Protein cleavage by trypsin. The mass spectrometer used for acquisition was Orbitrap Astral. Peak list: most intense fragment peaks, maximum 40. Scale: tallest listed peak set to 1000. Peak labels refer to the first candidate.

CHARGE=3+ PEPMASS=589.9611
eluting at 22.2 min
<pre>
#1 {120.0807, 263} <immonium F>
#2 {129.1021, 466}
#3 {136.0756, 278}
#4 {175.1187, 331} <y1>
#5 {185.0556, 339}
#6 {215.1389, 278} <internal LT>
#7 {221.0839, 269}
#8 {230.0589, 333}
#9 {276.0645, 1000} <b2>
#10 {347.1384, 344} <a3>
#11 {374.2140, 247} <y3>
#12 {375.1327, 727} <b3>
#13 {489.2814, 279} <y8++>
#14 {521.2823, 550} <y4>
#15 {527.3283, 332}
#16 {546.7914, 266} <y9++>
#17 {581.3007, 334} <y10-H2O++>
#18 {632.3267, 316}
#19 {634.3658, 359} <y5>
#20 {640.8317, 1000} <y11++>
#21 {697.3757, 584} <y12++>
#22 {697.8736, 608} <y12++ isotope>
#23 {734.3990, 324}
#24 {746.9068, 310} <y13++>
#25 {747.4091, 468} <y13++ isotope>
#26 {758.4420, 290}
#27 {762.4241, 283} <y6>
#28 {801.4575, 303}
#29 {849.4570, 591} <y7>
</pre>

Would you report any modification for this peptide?
Yes, record carbamidomethylation on C1.

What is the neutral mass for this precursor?
With 1.00728 as the proton mass, (m/z − 1.00728) × 3 = 1766.861 Da.

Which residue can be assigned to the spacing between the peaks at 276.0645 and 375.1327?
They sit 99.0682 apart, and that matches valine (V) (residue mass 99.0684).

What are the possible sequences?
1. C[+57.0215]DVLTSDKSQLFAQR (firm)

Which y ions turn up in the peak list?
y1, y3, y4, y5, y6, y7, y8, y9, y11, y12 and y13.

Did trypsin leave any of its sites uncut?
Missed cleavages: 1; C-terminal to K8.